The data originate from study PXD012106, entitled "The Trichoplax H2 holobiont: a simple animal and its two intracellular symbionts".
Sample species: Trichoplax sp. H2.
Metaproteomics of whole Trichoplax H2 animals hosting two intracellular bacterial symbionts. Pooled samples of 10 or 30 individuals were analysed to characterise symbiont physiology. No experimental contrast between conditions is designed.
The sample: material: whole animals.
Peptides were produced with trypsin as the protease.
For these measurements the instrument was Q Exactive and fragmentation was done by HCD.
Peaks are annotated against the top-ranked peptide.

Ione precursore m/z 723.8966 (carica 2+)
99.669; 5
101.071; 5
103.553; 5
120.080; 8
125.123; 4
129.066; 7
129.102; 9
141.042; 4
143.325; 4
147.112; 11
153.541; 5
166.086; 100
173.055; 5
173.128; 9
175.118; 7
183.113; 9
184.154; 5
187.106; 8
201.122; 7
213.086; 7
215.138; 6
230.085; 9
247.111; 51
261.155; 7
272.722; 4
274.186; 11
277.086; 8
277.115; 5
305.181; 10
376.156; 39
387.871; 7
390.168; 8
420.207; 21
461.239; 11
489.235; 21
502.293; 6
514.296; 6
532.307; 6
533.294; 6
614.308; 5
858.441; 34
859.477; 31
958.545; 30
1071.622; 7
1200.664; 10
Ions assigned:
y1 +K 147.112
y8 859.477
y9 +V 958.545
y10 +I 1071.622
y11 +E 1200.664
b2 +VM(+15.99) 247.111
b3 +E 376.156
b4 +I 489.235
y1-H2O 129.102
b2-CH4SO 183.113
a4 461.239
M(+15.99)EI internal 390.168
Candidate peptides:
1. VM(+15.99)EIVNADTIVVK [90%]
Mods: oxidation on M2; Molecular formula: C63H111N15O21S; Theoretical neutral mass: 1445.7800 Da; Matched intensity: 41%